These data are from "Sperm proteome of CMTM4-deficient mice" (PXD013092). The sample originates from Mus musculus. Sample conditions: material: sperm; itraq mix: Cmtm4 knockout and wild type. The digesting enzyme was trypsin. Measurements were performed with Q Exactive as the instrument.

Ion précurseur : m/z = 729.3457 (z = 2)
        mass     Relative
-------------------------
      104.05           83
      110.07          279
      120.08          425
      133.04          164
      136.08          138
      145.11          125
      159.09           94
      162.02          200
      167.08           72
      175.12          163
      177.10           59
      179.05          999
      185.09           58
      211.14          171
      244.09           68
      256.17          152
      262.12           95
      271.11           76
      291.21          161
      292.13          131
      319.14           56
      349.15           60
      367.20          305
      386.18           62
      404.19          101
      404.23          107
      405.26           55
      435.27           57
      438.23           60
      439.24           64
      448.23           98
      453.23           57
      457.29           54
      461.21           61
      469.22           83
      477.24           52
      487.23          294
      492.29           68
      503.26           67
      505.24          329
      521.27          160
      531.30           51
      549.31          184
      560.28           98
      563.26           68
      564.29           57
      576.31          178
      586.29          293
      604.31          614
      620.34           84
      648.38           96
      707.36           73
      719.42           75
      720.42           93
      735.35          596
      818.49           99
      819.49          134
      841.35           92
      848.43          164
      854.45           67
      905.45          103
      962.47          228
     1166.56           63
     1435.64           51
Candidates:
1. (+144.10)-DGSTVMLGGFGLC(+57.02) - 0.99
Modified residues: an iTRAQ 4-plex tag on the N-terminus and carbamidomethylation on C13; Molecular formula: C59[13C]3H100N15[15N]O20S2; Bond coverage: 10 of 12; Precursor neutral mass: 1456.677 Da; Cleavage: one end was not made by the enzyme; Residues whose order the peaks leave open: D1-S3
Explained peaks: y1+ = 179.05; y2+ = 292.13; y3+ = 349.15; b3+ = 404.19; b4+ = 505.24; b5+ = 604.31; b6+ = 735.35; b7+ = 848.43; b8+ = 905.45; b9+ = 962.47; b11+ = 1166.56; b3-H2O+ = 386.18; b4-H2O+ = 487.23; b5-H2O+ = 586.29; a4+ = 477.24; a5+ = 576.31; GGF internal = 262.12; GGFG internal = 319.14; Imm-M = 104.05; Imm-F = 120.08; Imm-C(cam) = 133.04; tag ion = 145.11